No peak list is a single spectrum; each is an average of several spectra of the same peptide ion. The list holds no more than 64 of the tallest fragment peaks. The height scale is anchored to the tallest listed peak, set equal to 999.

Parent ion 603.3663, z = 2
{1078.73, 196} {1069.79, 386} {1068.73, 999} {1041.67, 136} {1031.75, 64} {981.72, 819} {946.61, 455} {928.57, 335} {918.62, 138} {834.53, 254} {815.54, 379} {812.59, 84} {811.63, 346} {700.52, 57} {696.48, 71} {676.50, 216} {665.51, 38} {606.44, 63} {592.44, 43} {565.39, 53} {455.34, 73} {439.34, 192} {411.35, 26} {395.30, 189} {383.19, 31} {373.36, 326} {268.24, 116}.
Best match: HSLGPILDLLK, 99%
Explained intensity: 79%
Bonds covered: 5 of 10
Order not shown by the fragments: L3-G4, P5-D8, L10-K11
Peak assignments: y3 at 373.36 | b4 at 395.30 | y6-H2O at 696.48 | b7-H2O at 700.52 | y7 at 811.63 | y7 iso1 at 812.59 | b8-H2O at 815.54 | a9 at 918.62 | b9-H2O at 928.57 | b9 at 946.61 | y9 at 981.72 | a10 at 1031.75 | b10-H2O at 1041.67 | y10 at 1068.73 | y10 iso1 at 1069.79

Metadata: The sample was obtained from Zea mays. Tandem mass spectra were obtained by HCD. The fragment scans are low resolution (about ±0.5 m/z).